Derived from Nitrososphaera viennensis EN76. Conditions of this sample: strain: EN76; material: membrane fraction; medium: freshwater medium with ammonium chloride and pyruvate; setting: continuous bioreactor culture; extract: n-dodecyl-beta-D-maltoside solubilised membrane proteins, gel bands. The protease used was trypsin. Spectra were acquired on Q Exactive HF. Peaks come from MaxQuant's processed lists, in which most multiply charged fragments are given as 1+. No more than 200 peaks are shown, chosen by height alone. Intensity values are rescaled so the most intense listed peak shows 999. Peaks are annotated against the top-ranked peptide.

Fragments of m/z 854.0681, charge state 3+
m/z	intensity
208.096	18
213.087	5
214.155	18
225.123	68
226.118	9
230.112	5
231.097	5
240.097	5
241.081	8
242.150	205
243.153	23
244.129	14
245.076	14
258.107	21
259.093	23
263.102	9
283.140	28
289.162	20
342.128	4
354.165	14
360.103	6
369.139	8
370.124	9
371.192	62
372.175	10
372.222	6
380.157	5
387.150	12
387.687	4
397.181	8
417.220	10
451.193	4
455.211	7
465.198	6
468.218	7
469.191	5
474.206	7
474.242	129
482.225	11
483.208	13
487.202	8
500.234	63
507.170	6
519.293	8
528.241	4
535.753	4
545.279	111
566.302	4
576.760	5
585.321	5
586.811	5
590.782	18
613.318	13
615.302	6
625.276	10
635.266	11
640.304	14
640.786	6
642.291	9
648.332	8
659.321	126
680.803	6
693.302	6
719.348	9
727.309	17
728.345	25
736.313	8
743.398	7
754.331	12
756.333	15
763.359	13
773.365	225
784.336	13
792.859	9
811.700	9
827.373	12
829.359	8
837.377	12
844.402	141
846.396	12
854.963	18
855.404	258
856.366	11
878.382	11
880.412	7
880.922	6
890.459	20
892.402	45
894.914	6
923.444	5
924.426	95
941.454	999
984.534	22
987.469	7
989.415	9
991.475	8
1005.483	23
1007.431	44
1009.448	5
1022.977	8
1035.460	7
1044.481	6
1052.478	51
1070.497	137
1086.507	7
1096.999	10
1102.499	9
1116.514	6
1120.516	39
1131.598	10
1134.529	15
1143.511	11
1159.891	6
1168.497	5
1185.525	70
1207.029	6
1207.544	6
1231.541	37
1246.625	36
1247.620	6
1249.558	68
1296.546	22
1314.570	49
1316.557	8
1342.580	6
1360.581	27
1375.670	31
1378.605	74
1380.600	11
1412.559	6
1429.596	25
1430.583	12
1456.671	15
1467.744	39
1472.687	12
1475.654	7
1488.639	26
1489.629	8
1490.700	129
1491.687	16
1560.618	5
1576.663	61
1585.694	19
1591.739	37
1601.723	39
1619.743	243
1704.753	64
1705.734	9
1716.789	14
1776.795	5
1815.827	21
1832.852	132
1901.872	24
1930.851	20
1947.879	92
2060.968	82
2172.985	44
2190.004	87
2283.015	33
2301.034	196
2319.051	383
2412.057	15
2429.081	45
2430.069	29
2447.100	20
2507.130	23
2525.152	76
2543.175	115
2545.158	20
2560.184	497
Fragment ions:
289.162	y2 +NR
417.220	y3 +Q
474.242	y4 +G
545.279	y5 +A
659.321	y6 +N
773.365	y7 +N
844.402	y8 +A
941.454	y9 +P
1070.497	y10 +E
535.753	y10^2+
1185.525	y11 +D
1314.570	y12 +E
1429.596	y13 +D
1576.663	y14 +F
1704.753	y15 +K
1832.852	y16 +K
1947.879	y17 +D
2060.968	y18 +I
2190.004	y19 +E
2319.051	y20 +E
2447.100	y21 +Q
242.150	b2 +LQ
371.192	b3 +E
500.234	b4 +E
613.318	b5 +I
728.345	b6 +D
984.534	b8 +KK
1131.598	b9 +F
566.302	b9^2+
1246.625	b10 +D
1375.670	b11 +E
1490.700	b12 +D
1619.743	b13 +E
1716.789	b14 +P
1901.872	b16 +AN
642.291	y6-17
756.333	y7-17
827.373	y8-17
924.426	y9-17
1052.478	y10-18
1168.497	y11-17
1296.546	y12-18
1412.559	y13-17
1815.827	y16-17
1930.851	y17-17
2172.985	y19-17
1086.507	y19-18^2+
2301.034	y20-18
2429.081	y21-18
225.123	b2-17
354.165	b3-17
482.225	b4-18
483.208	b4-17
615.302	b10-17^2+
1472.687	b12-18
1601.723	b13-18
1035.460	b18-17^2+
214.155	a2
585.321	a5
1591.739	a13
2560.184	parent
230.112	internal QE-28
231.097	internal EE-28
240.097	internal QE-18
241.081	internal EE-18
244.129	internal DK
245.076	internal DE
258.107	internal QE
259.093	internal EE
263.102	internal FD
283.140	internal PAN
342.128	internal DEP
360.103	internal DED
369.139	internal QEE-18
372.175	internal EEI
372.222	internal DKK
387.150	internal QEE
397.181	internal PANN
468.218	internal PANNA
487.202	internal EEID
507.170	internal FDED
519.293	internal DKKF
243.153	b2 iso1
1247.620	b10 iso1
2430.069	y21-18 iso1
Potential peptides:
1. LQEEIDKKFDEDEPANNAGQNR (high, 99%)
Mods: none
Intensity explained: 77%
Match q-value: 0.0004
From protein: Uncharacterized protein (NVIE_027010, A0A060HNE0)
Residues: 112-133
Neutral mass: 2559.182 Da